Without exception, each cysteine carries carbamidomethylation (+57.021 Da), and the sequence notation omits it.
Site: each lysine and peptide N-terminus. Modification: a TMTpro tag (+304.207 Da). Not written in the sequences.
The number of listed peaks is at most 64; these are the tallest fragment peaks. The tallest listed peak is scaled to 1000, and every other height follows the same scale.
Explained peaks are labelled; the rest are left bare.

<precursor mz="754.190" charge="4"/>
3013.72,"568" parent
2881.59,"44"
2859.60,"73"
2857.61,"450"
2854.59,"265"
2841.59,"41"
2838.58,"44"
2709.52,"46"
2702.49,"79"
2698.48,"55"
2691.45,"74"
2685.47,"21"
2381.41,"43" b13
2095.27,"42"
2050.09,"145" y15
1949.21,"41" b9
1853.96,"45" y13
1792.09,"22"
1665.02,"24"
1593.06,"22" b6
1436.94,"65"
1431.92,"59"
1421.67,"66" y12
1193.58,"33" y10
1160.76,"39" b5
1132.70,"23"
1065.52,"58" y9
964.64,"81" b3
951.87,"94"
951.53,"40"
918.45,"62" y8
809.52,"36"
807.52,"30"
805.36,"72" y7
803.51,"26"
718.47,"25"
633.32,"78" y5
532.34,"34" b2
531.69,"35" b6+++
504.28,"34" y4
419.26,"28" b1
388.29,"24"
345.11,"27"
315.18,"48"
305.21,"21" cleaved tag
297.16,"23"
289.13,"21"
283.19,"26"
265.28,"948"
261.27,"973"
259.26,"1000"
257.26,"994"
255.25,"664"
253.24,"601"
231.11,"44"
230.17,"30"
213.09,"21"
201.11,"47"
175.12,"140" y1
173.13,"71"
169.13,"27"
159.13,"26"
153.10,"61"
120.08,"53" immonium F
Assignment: NLKPVKPMQFLGDEETVR
Probability: 90%
PTMs: only the fixed ones
Chemical formula: C117[13C]21H228N28[15N]6O37S
Cleavages seen: 12 of 17
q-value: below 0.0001
Observed mass: 3012.731 Da

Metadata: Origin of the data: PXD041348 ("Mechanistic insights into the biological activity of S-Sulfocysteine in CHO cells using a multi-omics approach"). Taxonomy: Cricetulus griseus. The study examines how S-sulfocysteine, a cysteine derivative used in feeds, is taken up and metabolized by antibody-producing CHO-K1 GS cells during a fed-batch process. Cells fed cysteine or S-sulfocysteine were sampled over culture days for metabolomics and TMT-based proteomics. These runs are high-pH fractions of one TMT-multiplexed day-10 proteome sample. The digesting enzyme was trypsin. Mass spectrometer used: timsTOF Pro.